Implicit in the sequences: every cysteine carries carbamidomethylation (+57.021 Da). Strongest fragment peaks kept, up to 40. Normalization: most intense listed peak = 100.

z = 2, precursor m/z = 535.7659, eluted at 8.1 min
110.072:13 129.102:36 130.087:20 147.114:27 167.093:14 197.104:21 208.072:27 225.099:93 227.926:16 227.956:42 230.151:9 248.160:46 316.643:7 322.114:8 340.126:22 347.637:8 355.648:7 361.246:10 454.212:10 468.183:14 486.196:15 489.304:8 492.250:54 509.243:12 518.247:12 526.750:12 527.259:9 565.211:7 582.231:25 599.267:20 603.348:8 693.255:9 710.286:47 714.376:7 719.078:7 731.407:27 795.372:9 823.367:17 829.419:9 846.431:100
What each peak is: 147.114 [y(1)] | 248.160 [y(2)] | 361.246 [y(3)] | 489.304 [y(4)] | 603.348 [y(5)] | 731.407 [y(6)] | 846.431 [y(7)] | 492.250 [y(8)(2+)] | 225.099 [b(2)] | 340.126 [b(3)] | 468.183 [b(4)] | 582.231 [b(5)] | 710.286 [b(6)] | 355.648 [b(6)(2+)] | 823.367 [b(7)] | 129.102 [y(1)-H2O] | 130.087 [y(1)-NH3] | 230.151 [y(2)-H2O] | 714.376 [y(6)-NH3] | 322.114 [b(3)-H2O] | 693.255 [b(6)-NH3] | 197.104 [a(2)] | 795.372 [a(7)] | 527.259 [prec-NH3(2+)] | 486.196 [int(DQNQ)] | 110.072 [imm H]
Top candidate: SHDQNQLTK
Conf.: 0.99
Modified residues: none
Elemental formula: C43H71N15O17
Matched intensity: 77%
From protein: medium-chain acyl-CoA ligase (Acsm1, A0AAX6PPW5)
Protein positions: 533-541
Order not fixed by the main ion series: none

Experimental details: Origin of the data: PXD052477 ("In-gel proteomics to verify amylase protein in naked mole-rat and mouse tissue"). Organisms in this study: Mus musculus and Heterocephalus glaber. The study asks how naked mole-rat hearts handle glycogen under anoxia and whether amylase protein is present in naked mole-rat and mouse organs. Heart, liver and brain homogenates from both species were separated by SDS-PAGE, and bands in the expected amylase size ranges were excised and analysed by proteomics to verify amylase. Sample conditions: extract: in-gel tryptic digest. The sample was digested using trypsin. Fragmentation: HCD; instrument: Orbitrap Exploris 480.